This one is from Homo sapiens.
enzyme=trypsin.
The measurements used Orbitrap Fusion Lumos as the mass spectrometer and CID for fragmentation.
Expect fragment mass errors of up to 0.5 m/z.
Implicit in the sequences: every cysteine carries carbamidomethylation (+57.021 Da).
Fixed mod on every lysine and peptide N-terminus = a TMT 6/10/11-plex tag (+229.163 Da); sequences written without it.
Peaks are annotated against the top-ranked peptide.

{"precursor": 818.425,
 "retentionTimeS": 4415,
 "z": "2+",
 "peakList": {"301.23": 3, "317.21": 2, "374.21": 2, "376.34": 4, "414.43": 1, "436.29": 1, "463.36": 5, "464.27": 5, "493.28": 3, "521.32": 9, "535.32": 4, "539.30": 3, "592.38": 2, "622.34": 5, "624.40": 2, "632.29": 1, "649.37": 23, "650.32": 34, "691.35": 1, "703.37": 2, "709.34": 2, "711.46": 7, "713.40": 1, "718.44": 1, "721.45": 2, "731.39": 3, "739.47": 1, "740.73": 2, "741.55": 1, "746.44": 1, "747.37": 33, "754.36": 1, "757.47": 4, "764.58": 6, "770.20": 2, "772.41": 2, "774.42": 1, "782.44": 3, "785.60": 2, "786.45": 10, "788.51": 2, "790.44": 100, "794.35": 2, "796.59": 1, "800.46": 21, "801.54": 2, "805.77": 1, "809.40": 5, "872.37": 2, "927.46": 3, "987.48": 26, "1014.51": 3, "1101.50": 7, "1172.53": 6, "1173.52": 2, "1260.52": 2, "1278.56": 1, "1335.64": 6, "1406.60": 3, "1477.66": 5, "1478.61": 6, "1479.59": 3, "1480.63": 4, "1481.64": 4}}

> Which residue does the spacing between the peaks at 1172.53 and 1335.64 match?
The gap comes to 163.11. The residue that fits is tyrosine (Y), residue mass 163.06.

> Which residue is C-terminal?
Lysine, i.e. K.

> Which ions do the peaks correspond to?
301.23: b1, 376.34: y1, 436.29: a2, 463.36: y2, 535.32: b3, 622.34: b4, 649.37: y3, 691.35: b5-H2O, 709.34: b5, 747.37: y4-NH3, 764.58: y4, 809.40: p-H2O²⁺, 927.46: y5, 987.48: b7, 1014.51: y6, 1101.50: y7, 1172.53: y8, 1173.52: b8, 1335.64: y9

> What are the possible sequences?
AYASSYDWSK (confidence 0.99)

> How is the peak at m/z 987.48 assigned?
The annotation at m/z 987.48 is b7, which stands for the first 7 residues (AYASSYD), charge 1+.

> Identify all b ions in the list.
b1, b3, b4, b5, b7 and b8.

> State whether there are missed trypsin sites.
No.